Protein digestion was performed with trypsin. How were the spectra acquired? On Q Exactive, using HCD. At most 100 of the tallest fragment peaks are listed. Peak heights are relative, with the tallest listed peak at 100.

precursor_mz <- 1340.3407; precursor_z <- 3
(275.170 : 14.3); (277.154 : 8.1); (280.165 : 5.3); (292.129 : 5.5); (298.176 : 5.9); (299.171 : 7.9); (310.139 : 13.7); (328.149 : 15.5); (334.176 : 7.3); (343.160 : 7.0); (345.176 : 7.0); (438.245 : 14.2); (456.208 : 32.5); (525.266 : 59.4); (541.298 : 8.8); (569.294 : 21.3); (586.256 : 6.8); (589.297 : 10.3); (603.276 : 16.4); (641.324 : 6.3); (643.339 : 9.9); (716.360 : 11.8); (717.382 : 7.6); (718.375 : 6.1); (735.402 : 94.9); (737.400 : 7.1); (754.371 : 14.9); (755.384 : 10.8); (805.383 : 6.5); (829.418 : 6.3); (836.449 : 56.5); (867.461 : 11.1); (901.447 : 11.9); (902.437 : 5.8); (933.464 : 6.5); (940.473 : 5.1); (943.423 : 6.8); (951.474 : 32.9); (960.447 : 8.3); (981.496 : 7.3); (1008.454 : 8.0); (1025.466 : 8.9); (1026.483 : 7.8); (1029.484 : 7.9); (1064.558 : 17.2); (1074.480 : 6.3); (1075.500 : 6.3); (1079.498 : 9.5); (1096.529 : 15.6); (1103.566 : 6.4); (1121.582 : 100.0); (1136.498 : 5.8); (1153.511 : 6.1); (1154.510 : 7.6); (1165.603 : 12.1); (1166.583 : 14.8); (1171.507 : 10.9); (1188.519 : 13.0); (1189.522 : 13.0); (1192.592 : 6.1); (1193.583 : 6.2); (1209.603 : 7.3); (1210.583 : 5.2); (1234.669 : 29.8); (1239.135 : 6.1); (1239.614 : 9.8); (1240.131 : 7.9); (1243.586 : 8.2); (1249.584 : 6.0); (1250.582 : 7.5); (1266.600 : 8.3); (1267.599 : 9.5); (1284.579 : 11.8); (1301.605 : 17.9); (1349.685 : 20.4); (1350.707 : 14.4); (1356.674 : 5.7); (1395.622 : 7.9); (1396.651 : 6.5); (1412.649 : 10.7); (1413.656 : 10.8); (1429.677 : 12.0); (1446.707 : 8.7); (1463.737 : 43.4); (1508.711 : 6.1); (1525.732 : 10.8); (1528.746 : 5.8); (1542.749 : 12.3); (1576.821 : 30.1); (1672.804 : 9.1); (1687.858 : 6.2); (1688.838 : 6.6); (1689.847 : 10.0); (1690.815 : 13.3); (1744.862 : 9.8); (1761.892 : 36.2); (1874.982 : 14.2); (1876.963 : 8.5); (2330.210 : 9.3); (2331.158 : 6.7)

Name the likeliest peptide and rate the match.
#1 YIGYTTNFNNIQIFPETQLGQLNDIGLDTPISYQK (prob. 0.99)

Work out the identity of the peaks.
y2 275.17, y4 525.27, y6 735.40, y7 836.45, y8 951.47, y9 1064.56, y10 1121.58, y11 1234.67, y12 1349.69, y13 1463.74, y14 1576.82, y16 1761.89, y17 1874.98, y21 2330.21, y21^2 1165.60, y22^2 1239.14, b2 277.15, b3 334.18, b8 960.45, b9 1074.48, b10 1188.52, b11 1301.61, b12 1429.68, b13 1542.75, b14 1689.85, y6-18 717.38, y6-17 718.38, y8-18 933.46, y10-18 1103.57, y13-17 1446.71, y15-17 1687.86, y16-17 1744.86, y24-18^2 1350.71, b8-17 943.42, b10-17 1171.51, b11-17 1284.58, b12-17 1412.65, b13-17 1525.73, b14-17 1672.80, internal PIS-18 280.17, internal YQ 292.13, internal PIS 298.18, internal QLG 299.17, internal PET-18 310.14, internal PET 328.15, internal LND 343.16, internal PETQ 456.21, internal PETQL 569.29, internal PISYQ 589.30, b10 13C 1189.52, b12-17 13C 1413.66